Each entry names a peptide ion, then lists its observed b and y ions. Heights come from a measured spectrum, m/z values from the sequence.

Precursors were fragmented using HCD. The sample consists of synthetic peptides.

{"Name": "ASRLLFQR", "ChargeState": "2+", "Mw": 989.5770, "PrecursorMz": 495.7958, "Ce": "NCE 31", "peaks": [[175.119, 100, "y1+"], [676.414, 75, "y5+"], [816.473, 70, "b7+"], [688.414, 58, "b6+"], [563.330, 49, "y4+"], [541.346, 44, "b5+"], [450.246, 43, "y3+"], [315.178, 28, "b3+"], [159.076, 14, "b2+"], [416.761, 14, "y6++"], [303.178, 13, "y2+"], [428.262, 9, "b4+"], [408.740, 9, "b7++"], [460.277, 4, "y7++"]]}

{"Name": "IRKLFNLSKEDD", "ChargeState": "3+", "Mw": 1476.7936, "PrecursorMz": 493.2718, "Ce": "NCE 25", "peaks": [[593.241, 100, "y5+"], [706.325, 43, "y6+"], [329.724, 27, "b5++"], [249.072, 26, "y2+"], [615.372, 25, "b10++"], [134.045, 22, "y1+"], [672.885, 18, "b11++"], [658.440, 17, "b5+"], [820.368, 17, "y7+"], [550.851, 15, "b9++"], [506.209, 14, "y4+"], [386.745, 13, "b6++"], [511.371, 10, "b4+"], [353.666, 8, "y6++"], [486.803, 7, "b8++"], [772.483, 7, "b6+"], [410.688, 6, "y7++"], [398.287, 5, "b3+"], [378.114, 4, "y3+"], [256.189, 4, "b4++"], [270.192, 4, "b2+"], [682.862, 3, "y11++"], [604.812, 3, "y10++"]]}

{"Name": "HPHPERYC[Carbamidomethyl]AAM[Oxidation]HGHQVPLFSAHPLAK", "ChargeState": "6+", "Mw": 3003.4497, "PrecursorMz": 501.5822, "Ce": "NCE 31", "peaks": [[235.119, 100, "b2+"], [428.287, 67, "y4+"], [609.263, 45, "b15+++"], [870.483, 37, "y8+"], [540.814, 37, "y10++"], [566.577, 33, "b14+++"], [642.286, 30, "b16+++"], [435.745, 29, "y8++"], [360.878, 29, "y10+++"], [723.415, 28, "y7+"], [147.113, 20, "y1+"], [218.150, 20, "y2+"], [983.567, 12, "y9+"], [362.211, 12, "y7++"], [565.346, 11, "y5+"], [610.275, 11, "b10++"], [459.222, 9, "b7++"], [636.383, 9, "y6+"], [331.234, 9, "y3+"], [492.287, 9, "y9++"], [520.891, 8, "b13+++"], [283.176, 8, "y5++"], [214.647, 7, "y4++"], [372.178, 6, "b3+"], [712.332, 6, "b18+++"], [780.833, 5, "b13++"], [539.238, 5, "b8++"], [598.273, 4, "b5+"], [469.231, 4, "b4+"], [456.198, 3, "b11+++"]]}